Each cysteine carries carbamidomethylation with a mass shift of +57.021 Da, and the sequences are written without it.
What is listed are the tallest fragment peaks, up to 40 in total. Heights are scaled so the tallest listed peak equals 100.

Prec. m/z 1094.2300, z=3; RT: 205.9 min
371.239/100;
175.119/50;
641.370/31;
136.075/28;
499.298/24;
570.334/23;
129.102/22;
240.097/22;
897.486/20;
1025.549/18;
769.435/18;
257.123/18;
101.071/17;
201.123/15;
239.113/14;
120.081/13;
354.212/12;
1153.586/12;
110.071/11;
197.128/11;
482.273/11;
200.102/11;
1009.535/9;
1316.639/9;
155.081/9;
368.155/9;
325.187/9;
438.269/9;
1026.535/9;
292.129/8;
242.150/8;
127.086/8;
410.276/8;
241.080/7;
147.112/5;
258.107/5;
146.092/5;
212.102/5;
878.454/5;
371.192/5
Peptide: GPLGLTDLELAQQLQQEEYQQQQAAQPVR via the M+1 peak
Probability: 90%
Mods: none; Formula: C141H227N41O49; Calculated monoisotopic mass: 3278.6531 Da; Backbone bonds with an ion: 11 of 28; From protein: Ubiquitin carboxyl-terminal hydrolase MINDY-1 (MINDY1, Q8N5J2); Residues: 406-434; Species: Homo sapiens; Observed mass: 3279.668 Da (M+1 peak); Order taken from the database: G1-P2, L3-G4, T6-Q20, P27-V28
Matched peaks: {"101.071": "Imm-Q", "127.086": "a2", "136.075": "Imm-Y", "155.081": "b2", "175.119": "y1", "197.128": "PV internal", "200.102": "AQ internal", "240.097": "QE-H2O internal", "242.150": "QL internal", "257.123": "QQ internal", "258.107": "QE internal", "292.129": "YQ internal", "325.187": "b4", "354.212": "y3-NH3", "371.239": "y3", "410.276": "a5", "438.269": "b5", "482.273": "y4-NH3", "499.298": "y4", "570.334": "y5", "641.370": "y6", "769.435": "y7", "878.454": "b9-H2O", "897.486": "y8", "1025.549": "y9"}

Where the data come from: The sample was sourced from Homo sapiens. Sample conditions: material: peripheral blood mononuclear cells; treatment: inflammatory stimulation; extract: cytoplasmic protein fraction; method: Q Exactive, shotgun LC-MS/MS. Digestion of the proteins employed trypsin. The fragmentation method was HCD.